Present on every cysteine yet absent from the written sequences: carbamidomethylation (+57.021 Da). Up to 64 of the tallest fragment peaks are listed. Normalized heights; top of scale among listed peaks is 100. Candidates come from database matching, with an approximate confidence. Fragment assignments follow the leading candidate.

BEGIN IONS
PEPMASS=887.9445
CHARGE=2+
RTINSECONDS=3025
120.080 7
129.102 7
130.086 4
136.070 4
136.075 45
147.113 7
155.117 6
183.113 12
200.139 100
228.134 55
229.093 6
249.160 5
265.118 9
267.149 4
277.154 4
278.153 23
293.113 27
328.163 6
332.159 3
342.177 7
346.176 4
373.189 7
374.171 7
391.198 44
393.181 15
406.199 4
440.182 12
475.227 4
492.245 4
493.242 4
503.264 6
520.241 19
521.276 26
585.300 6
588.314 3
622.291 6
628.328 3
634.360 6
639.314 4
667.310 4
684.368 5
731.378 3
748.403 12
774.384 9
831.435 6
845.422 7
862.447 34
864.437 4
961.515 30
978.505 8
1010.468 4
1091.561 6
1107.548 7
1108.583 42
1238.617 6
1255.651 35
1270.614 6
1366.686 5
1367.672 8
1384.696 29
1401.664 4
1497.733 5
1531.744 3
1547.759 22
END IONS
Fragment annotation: none
Rank 1: no reliable match
Neutral mass: 1773.874 Da

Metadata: The specimen is from Prevotella intermedia ATCC 25611 = DSM 20706. Conditions of this sample: strain: ATCC 25611. Protease for the digest: trypsin. The spectra were recorded on Orbitrap Fusion Lumos.